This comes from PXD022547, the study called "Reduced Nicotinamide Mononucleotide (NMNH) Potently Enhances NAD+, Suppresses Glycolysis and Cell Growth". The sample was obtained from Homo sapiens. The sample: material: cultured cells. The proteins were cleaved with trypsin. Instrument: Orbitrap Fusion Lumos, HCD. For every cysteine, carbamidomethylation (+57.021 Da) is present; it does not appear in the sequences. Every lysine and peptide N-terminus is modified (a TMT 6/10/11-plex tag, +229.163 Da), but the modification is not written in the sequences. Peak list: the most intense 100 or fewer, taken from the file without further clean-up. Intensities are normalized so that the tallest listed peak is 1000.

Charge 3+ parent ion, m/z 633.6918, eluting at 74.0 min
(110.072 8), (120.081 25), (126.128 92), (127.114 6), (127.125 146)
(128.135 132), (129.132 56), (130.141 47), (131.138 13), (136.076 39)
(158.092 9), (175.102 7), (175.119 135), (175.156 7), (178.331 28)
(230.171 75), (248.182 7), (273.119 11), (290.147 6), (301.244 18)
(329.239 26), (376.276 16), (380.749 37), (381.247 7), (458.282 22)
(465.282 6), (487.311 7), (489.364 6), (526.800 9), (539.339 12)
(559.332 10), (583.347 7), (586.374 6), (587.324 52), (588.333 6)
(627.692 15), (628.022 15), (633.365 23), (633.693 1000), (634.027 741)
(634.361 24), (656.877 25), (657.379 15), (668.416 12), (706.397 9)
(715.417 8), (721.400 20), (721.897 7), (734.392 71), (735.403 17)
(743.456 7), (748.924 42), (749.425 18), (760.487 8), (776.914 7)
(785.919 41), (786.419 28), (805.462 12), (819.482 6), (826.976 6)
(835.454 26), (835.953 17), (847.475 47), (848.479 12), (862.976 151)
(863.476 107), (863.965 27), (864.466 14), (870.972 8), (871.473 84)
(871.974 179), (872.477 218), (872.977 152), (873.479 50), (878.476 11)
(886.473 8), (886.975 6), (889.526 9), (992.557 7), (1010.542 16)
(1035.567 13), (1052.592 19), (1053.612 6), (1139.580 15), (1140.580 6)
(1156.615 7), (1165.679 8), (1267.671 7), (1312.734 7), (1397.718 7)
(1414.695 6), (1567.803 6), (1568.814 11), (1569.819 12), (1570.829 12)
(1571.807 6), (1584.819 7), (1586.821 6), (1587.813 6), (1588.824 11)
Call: VEEFLYEKLDR
P(correct): 0.99
Runners-up: none
Chemical formula: C82[13C]8H141N17[15N]2O25
Mass error: -1.0 ppm
Backbone bonds with an ion: 10 of 10
Species: Homo sapiens
Neutral mass: 1898.054 Da
Order not fixed by the main ion series: none
Peak labels:
| m/z | ion |
|---|---|
| 120.081 | imm. F |
| 126.128 | reporter |
| 127.125 | reporter |
| 128.135 | reporter |
| 129.132 | reporter |
| 130.141 | reporter |
| 131.138 | reporter |
| 136.076 | imm. Y |
| 158.092 | y1-NH3 |
| 175.119 | y1 |
| 230.171 | whole tag |
| 273.119 | y2-NH3 |
| 290.147 | y2 |
| 301.244 | a1 |
| 329.239 | b1 |
| 380.749 | y4++ |
| 381.247 | y4++ isotope |
| 458.282 | b2 |
| 487.311 | internal EK |
| 526.800 | y6++ |
| 559.332 | a3 |
| 583.347 | y7++ |
| 586.374 | internal KLD |
| 587.324 | b3 |
| 588.333 | b3 isotope |
| 627.692 | precursor-H2O+++ |
| 628.022 | precursor-H2O+++ isotope |
| 633.693 | precursor+++ |
| 634.027 | precursor+++ isotope |
| 634.361 | precursor+++ 2nd isotope |
| 656.877 | y8++ |
| 657.379 | y8++ isotope |
| 706.397 | a4 |
| 715.417 | internal EKLD |
| 721.400 | y9++ |
| 721.897 | y9++ isotope |
| 734.392 | b4 |
| 743.456 | y4-NH3 |
| 748.924 | b8++ |
| 749.425 | b8++ isotope |
| 760.487 | y4 |
| 776.914 | y10-H2O++ |
| 785.919 | y10++ |
| 786.419 | y10++ isotope |
| 805.462 | b9++ |
| 819.482 | a5 |
| 847.475 | b5 |
| 848.479 | b5 isotope |
| 862.976 | b10++ |
| 863.476 | b10++ isotope |
| 889.526 | y5 |
| 1010.542 | b6 |
| 1035.567 | y6-NH3 |
| 1052.592 | y6 |
| 1139.580 | b7 |
| 1140.580 | b7 isotope |
| 1165.679 | y7 |
| 1312.734 | y8 |